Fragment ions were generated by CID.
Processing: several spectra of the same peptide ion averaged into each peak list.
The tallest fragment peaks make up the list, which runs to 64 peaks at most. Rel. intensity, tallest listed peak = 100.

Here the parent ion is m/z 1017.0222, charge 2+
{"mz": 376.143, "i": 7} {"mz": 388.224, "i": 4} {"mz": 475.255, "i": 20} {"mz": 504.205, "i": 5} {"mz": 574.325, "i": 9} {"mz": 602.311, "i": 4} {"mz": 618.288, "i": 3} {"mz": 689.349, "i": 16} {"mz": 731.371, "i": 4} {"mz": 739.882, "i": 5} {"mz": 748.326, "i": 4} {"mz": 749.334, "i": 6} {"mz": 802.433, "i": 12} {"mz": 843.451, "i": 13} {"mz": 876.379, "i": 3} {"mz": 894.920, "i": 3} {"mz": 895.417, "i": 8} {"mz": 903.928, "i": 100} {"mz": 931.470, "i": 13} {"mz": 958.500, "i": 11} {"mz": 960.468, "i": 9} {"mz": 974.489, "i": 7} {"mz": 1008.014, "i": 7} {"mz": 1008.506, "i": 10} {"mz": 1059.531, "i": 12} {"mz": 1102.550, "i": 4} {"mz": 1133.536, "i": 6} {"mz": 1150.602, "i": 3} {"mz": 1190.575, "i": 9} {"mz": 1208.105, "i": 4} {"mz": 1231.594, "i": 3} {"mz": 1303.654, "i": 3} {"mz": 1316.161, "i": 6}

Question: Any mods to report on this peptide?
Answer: No, none.

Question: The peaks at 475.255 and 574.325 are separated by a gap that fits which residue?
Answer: The residue matching the gap of 99.070 is valine (V), residue mass 99.068.

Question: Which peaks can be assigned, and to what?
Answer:
y(3) +NVR 388.224
y(4) +S 475.255
y(5) +V 574.325
y(6) +D 689.349
y(7) +L 802.433
y(8) +E 931.470
y(9) +Q 1059.531
y(10) +M 1190.575
y(11) +L 1303.654
y(15)++ 903.928
y(16)++ +L 960.468
b(5) 602.311
b(7) +QL 843.451
b(8) +M 974.489
b(9) +Q 1102.550
b(10) +E 1231.594
y(15)-H2O++ 894.920
y(15)-NH3++ 895.417
parent-H2O++ 1008.014
parent-NH3++ 1008.506
internal PYD 376.143
internal PYDQ 504.205
internal PYDQLM 748.326

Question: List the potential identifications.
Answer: ILPYDQLMQELDVSNVR
Chance of being right: 99%